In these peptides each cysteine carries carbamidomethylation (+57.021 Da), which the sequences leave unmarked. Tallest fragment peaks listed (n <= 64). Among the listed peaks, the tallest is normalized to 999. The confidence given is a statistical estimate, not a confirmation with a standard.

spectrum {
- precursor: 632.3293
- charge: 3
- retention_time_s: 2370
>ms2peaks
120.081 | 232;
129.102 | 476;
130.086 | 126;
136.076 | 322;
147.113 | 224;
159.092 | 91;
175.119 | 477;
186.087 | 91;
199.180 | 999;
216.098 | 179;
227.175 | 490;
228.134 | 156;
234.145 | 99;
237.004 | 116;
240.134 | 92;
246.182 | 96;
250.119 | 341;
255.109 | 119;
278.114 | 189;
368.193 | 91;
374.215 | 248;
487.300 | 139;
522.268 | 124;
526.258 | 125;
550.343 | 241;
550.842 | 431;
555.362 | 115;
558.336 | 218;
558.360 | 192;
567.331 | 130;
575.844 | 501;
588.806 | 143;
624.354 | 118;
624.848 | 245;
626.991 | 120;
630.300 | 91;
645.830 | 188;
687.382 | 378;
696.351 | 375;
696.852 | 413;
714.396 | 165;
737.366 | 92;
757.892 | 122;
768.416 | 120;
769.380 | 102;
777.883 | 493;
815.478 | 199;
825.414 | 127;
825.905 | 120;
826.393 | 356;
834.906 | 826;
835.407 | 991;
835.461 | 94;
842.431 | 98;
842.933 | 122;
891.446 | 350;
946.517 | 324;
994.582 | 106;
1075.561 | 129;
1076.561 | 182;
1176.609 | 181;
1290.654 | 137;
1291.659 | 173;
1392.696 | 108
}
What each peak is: y1 +R at 175.119, y3 +AQ at 374.215, y4 +I at 487.300, y5 +A at 558.336, y6 +E at 687.382, y7 +K at 815.478, y8 +M at 946.517, y9 +E at 1075.561, y10 +T at 1176.609, y10^2+ at 588.806, y11 +N at 1290.654, y11^2+ at 645.830, y12^2+ +T at 696.351, y13^2+ +Y at 777.883, y14^2+ +N at 834.906, y15^2+ +L at 891.446, b2 +IL at 227.175, y13-NH3^2+ at 769.380, y14-H2O^2+ at 825.905, y14-NH3^2+ at 826.393, a2 at 199.180, int. TN at 216.098, int. LN at 228.134, int. NY-CO at 250.119, int. NY at 278.114, imm. Y at 136.076, y12^2+ isotope at 696.852, y14^2+ isotope at 835.407, y11 isotope at 1291.659
Best match: ILNYTNTEMKEAIAQR
Reliability: 99%
PTMs: none
Formula: C81H135N23O27S
Monoisotopic mass: 1893.9618 Da
Precursor mass error: +2.2 ppm
Matched intensity: 63%
Bond coverage: 14 of 15
Source protein: Uncharacterized lipoprotein YdcL (ydcL, P64452)
Position in protein: 93-108
Organism: Escherichia coli
Precursor neutral mass: 1893.966 Da
Residues the ladder does not order: A14-Q15

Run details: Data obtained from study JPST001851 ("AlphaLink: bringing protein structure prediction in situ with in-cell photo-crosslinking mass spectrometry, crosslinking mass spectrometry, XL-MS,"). The sample was prepared from Escherichia coli. Experimental condition: run type: fraction series; strain: K12; material: cells; treatment: photo-leucine labelling and in-cell UV crosslinking; dose: 0.75 mM photo-leucine; time: 22 h growth; medium: M9 minimal medium with 0.2% glucose; extract: membrane fraction, crosslinked peptides enriched by SCX and SEC; fraction: SCX20_SEC10. The proteins underwent trypsin digestion. The instrument was Orbitrap Fusion Lumos.